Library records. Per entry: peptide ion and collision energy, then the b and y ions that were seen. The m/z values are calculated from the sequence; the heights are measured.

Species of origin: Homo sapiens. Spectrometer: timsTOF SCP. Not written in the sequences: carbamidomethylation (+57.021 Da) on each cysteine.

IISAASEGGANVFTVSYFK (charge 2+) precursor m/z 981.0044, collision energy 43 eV
314.207:522 b(3) | 385.245:647 b(4)
456.282:713 b(5) | 457.245:596 y(3)
543.314:610 b(6) | 544.277:1000 y(4)
672.356:831 b(7) | 729.378:610 b(8)
744.393:559 y(6) | 786.399:375 b(9)
857.436:691 b(10) | 891.461:632 y(7)
990.529:419 y(8) | 1070.548:463 b(12)
1104.572:353 y(9) | 1232.631:287 y(11)
1289.652:588 y(12)

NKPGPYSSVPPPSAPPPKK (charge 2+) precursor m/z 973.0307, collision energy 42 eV
469.313:623 y(4) | 566.366:1000 y(5)
637.403:492 y(6) | 744.367:82 b(7)
930.468:418 b(9) | 1015.594:467 y(10)

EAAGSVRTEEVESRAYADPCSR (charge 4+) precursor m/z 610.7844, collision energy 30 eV
262.151:511 y(2) | 422.182:573 y(3)
519.234:1000 y(4) | 591.770:567 y(10)^2
634.261:326 y(5) | 656.291:680 y(11)^2
705.298:281 y(6) | 705.825:494 y(12)^2
770.346:292 y(13)^2 | 868.362:483 y(7)
885.392:607 y(15)^2 | 901.437:242 b(9)

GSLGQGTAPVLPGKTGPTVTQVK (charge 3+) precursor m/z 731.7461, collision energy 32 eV
315.166:590 b(4) | 443.225:764 b(5)
475.287:669 y(4) | 500.246:677 b(6)
574.356:370 y(5) | 601.294:708 b(7)
606.851:874 y(12)^2 | 663.393:1000 y(13)^2
672.331:929 b(8) | 682.880:669 b(15)^2
761.454:740 y(15)^2 | 772.456:708 y(7)
796.972:653 y(16)^2 | 847.496:748 y(17)^2
868.452:756 b(10) | 876.007:803 y(18)^2
930.525:378 y(9) | 940.036:795 y(19)^2
968.547:512 y(20)^2 | 981.536:417 b(11)
1212.695:417 y(12)

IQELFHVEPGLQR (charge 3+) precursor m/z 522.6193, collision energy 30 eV
468.257:1000 y(8)^2 | 473.283:593 y(4)
541.791:724 y(9)^2 | 570.336:483 y(5)
598.333:979 y(10)^2 | 662.854:621 y(11)^2
699.378:62 y(6) | 798.447:634 y(7)
935.506:490 y(8)

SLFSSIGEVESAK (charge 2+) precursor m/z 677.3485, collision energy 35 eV
305.182:361 y(3) | 348.192:479 b(3)
434.225:242 y(4) | 435.224:411 b(4)
522.256:231 b(5) | 533.293:555 y(5)
662.336:324 y(6) | 692.361:208 b(7)
719.357:1000 y(7) | 832.441:496 y(8)
919.473:386 y(9) | 920.472:259 b(9)
1006.505:493 y(10) | 1136.547:158 b(11)
1153.573:177 y(11)

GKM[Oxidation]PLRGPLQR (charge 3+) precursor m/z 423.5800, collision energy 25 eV
333.159:265 b(3) | 420.264:670 y(7)^2
468.791:1000 y(8)^2 | 513.314:381 y(4)
542.308:591 y(9)^2 | 547.811:516 b(10)^2
570.336:312 y(5) | 606.356:367 y(10)^2

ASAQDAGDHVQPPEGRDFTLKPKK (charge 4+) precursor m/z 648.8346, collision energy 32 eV
230.114:917 b(3) | 372.261:497 y(3)
427.175:490 b(9)^2 | 500.355:655 y(4)
589.265:427 b(12)^2 | 708.404:834 y(12)^2
756.930:441 y(13)^2 | 820.960:234 y(14)^2
939.023:607 y(16)^2 | 1025.047:565 y(18)^2
1118.079:1000 y(20)^2

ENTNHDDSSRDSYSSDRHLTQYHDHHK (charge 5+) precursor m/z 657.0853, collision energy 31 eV
244.093:594 b(2) | 421.231:970 y(3)
636.248:921 b(11)^2 | 673.316:1000 y(5)
826.296:446 b(7)

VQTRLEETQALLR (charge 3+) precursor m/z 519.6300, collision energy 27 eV
300.695:417 y(5)^2 | 364.208:32 b(6)^2
401.287:558 y(3) | 415.740:326 y(7)^2
428.730:509 b(7)^2 | 472.324:379 y(4)
485.283:228 b(4) | 578.801:316 b(10)^2
598.367:235 b(5) | 600.383:653 y(5)
614.854:277 y(10)^2 | 665.378:702 y(11)^2
701.430:365 y(6) | 727.410:351 b(6)
729.407:1000 y(12)^2 | 830.473:333 y(7)
856.452:295 b(7) | 957.500:225 b(8)
959.516:242 y(8) | 1072.600:175 y(9)

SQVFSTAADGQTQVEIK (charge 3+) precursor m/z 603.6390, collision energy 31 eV
260.197:558 y(2) | 308.687:668 y(5)^2
315.166:616 b(3) | 359.211:890 y(6)^2
389.239:686 y(3) | 423.240:988 y(7)^2
462.235:76 b(4) | 488.308:360 y(4)
509.264:465 y(9)^2 | 549.267:977 b(5)
616.366:1000 y(5) | 650.314:279 b(6)
717.414:802 y(6) | 721.352:523 b(7)
845.473:465 y(7) | 902.494:512 y(8)
1017.521:599 y(9) | 1088.558:52 y(10)
1260.643:337 y(12)

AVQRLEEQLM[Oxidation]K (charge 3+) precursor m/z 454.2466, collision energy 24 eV
294.148:279 y(2) | 299.171:175 b(3)
349.203:270 b(6)^2 | 407.232:225 y(3)
453.734:321 y(7)^2 | 455.272:202 b(4)
477.754:258 b(8)^2 | 531.784:359 y(8)^2
595.814:1000 y(9)^2 | 645.348:362 y(10)^2
664.333:154 y(5) | 697.399:282 b(6)
793.376:33 y(6) | 826.442:157 b(7)
954.500:285 b(8)

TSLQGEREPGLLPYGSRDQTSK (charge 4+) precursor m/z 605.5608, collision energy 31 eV
234.145:491 y(2) | 463.251:621 y(4)
521.252:1000 y(9)^2 | 569.778:391 y(10)^2
584.801:975 b(11)^2 | 626.320:453 y(11)^2
711.373:565 y(13)^2 | 759.899:783 y(14)^2
901.437:236 b(8) | 966.992:348 y(17)^2
1041.496:472 y(9) | 1138.549:261 y(10)
1168.596:248 b(11)

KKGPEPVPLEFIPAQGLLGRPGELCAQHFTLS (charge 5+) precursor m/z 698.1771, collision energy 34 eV
368.721:680 b(7)^2 | 467.250:388 y(4)
473.790:728 b(9)^2 | 538.311:1000 b(10)^2
540.314:301 b(5) | 603.285:660 y(10)^2
604.309:558 y(5) | 611.845:364 b(11)^2
668.387:466 b(12)^2 | 732.367:335 y(6)
736.435:466 b(7) | 758.372:777 y(13)^2
786.883:44 y(14)^2 | 843.425:476 y(15)^2
928.478:520 y(17)^2 | 992.507:437 y(18)^2
1075.615:160 b(10) | 1222.683:136 b(11)